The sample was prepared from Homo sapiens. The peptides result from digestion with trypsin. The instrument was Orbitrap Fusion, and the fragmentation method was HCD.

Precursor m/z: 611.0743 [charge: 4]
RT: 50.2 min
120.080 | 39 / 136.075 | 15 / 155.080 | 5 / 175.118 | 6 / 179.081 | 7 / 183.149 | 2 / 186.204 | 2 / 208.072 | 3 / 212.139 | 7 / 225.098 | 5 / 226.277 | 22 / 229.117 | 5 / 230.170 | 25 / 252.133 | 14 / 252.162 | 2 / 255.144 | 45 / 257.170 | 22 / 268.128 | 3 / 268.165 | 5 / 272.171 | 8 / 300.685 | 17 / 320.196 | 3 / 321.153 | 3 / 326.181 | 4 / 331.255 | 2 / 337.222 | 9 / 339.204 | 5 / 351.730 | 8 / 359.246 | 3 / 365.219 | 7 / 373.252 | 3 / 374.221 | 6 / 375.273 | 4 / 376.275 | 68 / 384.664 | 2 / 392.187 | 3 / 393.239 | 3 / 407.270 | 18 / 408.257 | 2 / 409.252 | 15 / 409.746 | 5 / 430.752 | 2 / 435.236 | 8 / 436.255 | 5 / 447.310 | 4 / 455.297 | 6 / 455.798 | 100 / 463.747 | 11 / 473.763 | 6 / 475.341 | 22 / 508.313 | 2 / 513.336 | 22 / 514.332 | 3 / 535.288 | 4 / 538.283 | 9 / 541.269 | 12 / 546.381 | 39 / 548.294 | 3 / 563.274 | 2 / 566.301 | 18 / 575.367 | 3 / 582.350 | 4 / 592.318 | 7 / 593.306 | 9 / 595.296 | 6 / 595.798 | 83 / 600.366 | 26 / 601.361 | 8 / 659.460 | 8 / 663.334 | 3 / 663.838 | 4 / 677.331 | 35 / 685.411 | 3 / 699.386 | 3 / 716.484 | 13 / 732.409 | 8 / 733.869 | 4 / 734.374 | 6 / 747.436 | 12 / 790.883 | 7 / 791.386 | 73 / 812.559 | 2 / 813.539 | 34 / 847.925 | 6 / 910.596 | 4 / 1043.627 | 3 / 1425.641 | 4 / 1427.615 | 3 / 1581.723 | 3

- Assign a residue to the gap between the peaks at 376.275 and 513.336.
  The spacing comes out at 137.061. That corresponds to histidine (H), residue mass 137.059.

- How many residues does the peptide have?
  It contains 14 residues.

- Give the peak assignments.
  120.080  F immonium
136.075  Y immonium
225.098  int SH
229.117  int LD
230.170  whole tag
257.170  y2++
300.685  y3++
351.730  b2++
359.246  y1-NH3
365.219  y4-H2O++
374.221  y4++
376.275  y1
473.763  b4++
513.336  y2
538.283  b5++
582.350  y3-H2O
595.798  b6++
600.366  y3
677.331  b7++
733.869  b8++
734.374  b8++ M+1
747.436  y4
791.386  b9++
847.925  b10++

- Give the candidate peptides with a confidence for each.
  (tmt)-K(tmt)DDEEN(deam)YLDLFSHK(tmt)
Est. probability: 99%

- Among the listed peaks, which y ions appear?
  y1, y2, y3 and y4.

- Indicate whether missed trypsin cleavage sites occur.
  1 in total, after K1.

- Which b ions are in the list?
  b2, b4, b5, b6, b7, b8, b9 and b10.